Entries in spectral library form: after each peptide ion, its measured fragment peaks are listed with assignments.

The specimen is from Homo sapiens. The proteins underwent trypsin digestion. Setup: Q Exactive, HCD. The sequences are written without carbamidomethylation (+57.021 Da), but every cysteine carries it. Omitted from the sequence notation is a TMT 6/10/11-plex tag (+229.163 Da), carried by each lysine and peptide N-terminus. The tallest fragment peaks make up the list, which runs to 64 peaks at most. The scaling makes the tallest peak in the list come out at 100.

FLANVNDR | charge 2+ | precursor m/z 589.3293
120.081	27	immonium F
136.076	10	?
158.092	12	y1-NH3
167.082	3	?
169.133	4	?
171.113	3	?
173.149	3	?
175.111	3	?
175.119	73	y1
176.159	7	?
186.087	3	int. AN
186.153	8	?
188.160	8	?
212.103	9	?
214.119	2	int. NV
229.167	2	?
230.170	100	cleaved tag
248.180	21	?
255.109	3	?
273.119	6	y2-NH3
299.172	3	int. LAN
301.207	3	?
315.259	3	?
343.255	11	?
349.243	15	a1
376.276	32	?
377.239	29	b1
387.163	9	y3-NH3
459.278	2	?
462.329	3	a2
487.271	6	?
487.305	4	?
489.362	3	?
490.322	19	b2
501.248	2	?
504.334	10	?
529.320	3	?
533.364	2	a3
557.864	3	?
561.360	19	b3
564.295	2	?
576.274	8	?
580.816	3	prec-NH3++
594.345	2	?
599.373	2	?
600.274	3	y5-NH3
652.359	3	?
657.810	2	?
675.403	38	b4
688.339	17	y6
709.372	7	?
746.478	6	a5
774.472	8	b5
801.424	11	y7
808.435	3	?
819.456	3	?
834.480	3	?
948.485	12	?
1002.504	7	?
1003.544	12	b7
1019.528	6	?
1020.523	48	?
1022.547	7	?
1023.533	24	?
Assignment confidence: 0.99